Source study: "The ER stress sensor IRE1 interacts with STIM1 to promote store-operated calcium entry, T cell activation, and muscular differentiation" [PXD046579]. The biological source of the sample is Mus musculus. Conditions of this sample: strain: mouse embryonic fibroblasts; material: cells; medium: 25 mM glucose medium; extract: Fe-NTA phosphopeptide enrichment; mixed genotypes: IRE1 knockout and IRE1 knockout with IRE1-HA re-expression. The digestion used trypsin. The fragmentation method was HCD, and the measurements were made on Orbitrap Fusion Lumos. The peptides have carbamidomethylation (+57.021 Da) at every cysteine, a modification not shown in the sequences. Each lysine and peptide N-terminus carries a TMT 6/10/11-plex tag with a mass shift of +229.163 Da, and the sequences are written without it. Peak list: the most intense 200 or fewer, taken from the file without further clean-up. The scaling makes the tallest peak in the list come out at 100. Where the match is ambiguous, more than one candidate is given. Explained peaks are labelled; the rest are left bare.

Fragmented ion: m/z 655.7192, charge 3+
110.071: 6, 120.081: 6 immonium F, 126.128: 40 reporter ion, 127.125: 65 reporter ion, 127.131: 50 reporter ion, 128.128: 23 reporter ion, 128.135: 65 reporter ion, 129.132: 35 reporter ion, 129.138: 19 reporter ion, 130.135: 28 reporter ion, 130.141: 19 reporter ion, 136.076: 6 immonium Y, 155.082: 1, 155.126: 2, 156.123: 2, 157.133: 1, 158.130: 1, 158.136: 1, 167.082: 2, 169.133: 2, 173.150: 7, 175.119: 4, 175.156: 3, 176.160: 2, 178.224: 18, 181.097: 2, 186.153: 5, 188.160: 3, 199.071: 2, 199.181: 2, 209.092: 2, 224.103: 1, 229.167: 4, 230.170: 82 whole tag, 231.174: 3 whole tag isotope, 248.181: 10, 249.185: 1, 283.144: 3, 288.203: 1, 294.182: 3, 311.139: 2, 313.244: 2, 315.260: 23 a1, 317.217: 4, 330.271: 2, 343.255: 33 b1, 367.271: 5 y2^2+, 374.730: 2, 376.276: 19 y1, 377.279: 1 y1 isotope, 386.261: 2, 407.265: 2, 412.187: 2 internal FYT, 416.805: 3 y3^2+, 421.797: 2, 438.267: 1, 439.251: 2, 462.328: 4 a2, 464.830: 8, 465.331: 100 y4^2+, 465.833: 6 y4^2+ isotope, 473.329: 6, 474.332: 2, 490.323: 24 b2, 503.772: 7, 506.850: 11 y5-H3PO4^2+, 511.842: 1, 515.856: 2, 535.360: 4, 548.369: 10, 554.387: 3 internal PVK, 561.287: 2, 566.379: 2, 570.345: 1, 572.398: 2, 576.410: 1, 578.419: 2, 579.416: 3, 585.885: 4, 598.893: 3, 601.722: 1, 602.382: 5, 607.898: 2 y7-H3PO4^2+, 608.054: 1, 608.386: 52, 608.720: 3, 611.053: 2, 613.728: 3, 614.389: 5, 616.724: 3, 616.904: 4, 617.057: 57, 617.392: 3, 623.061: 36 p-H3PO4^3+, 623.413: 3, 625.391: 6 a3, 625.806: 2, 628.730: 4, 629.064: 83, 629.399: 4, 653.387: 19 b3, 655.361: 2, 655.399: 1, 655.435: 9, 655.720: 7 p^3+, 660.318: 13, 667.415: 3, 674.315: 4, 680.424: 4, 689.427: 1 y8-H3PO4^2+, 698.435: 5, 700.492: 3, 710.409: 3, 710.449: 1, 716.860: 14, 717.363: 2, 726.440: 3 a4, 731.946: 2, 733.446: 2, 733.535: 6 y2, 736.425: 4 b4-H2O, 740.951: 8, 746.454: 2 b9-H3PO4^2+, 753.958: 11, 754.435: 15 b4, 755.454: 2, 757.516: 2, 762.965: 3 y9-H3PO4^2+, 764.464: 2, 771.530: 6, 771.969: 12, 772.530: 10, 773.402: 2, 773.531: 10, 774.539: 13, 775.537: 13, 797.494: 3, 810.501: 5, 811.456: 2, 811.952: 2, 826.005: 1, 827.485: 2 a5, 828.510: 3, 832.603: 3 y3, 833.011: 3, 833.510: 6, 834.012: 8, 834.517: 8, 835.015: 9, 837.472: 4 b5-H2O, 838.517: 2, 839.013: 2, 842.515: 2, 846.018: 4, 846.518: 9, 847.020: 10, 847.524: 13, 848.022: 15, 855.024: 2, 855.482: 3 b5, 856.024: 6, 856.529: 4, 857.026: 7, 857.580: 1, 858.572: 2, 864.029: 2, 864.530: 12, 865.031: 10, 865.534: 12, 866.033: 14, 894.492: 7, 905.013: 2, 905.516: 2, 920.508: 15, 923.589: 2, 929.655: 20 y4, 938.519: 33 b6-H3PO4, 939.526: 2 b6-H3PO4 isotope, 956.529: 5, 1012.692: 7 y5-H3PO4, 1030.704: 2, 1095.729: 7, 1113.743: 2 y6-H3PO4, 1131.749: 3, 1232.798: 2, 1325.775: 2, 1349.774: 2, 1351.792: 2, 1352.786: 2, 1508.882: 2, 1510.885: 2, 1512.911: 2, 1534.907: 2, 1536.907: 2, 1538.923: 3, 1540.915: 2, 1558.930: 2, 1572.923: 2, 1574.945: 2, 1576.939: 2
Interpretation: IFYTTT[Phospho]PVKK - 0.98
Cleavages seen: 9 of 9 | Protein match: Endoribonuclease LACTB2 (Lactb2, Q99KR3) | Position in protein: 274-283 | Species: Mus musculus | Precursor neutral mass: 1964.136 Da